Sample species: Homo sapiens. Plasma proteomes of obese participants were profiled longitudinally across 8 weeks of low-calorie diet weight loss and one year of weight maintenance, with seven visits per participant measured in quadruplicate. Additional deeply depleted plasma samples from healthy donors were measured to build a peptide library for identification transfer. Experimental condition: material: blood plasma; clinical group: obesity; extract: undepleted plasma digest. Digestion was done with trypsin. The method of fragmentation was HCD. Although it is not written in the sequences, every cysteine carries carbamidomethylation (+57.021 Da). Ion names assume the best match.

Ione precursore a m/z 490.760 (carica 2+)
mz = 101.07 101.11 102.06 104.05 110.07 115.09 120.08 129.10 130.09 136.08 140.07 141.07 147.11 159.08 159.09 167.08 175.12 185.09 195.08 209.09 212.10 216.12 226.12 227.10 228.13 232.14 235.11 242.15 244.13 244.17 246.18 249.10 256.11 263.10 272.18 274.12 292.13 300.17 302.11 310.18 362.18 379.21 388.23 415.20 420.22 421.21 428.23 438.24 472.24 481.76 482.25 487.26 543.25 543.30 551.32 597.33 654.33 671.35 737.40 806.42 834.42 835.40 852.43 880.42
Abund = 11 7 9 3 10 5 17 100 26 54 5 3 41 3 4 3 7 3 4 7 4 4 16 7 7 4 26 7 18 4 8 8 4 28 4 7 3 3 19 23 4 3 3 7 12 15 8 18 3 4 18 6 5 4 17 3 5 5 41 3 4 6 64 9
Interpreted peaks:
147.11 → y1
310.18 → y2
438.24 → y3
551.32 → y4
737.40 → y5
852.43 → y6
244.13 → b2
543.30 → b4
671.35 → b5
834.42 → b6
129.10 → y1-H2O
130.09 → y1-NH3
420.22 → y3-H2O
421.21 → y3-NH3
835.40 → y6-NH3
226.12 → b2-H2O
227.10 → b2-NH3
654.33 → b5-NH3
101.11 → a1
806.42 → a6
481.76 → prec-H2O++
482.25 → prec-NH3++
242.15 → int. IQ
272.18 → int. WI-CO
274.12 → int. N(deam)W-CO
292.13 → int. QY
300.17 → int. WI
302.11 → int. N(deam)W
415.20 → int. N(deam)WI
428.23 → int. WIQ
543.25 → int. N(deam)WIQ
101.07 → imm Q
136.08 → imm Y
159.09 → imm W
Potential peptides:
#1 KN(deam)WIQYK | 0.90
Modifications: deamidation on N2
Calculated mass: 979.5127 Da
Explained intensity: 74%
Bond coverage: 6 of 6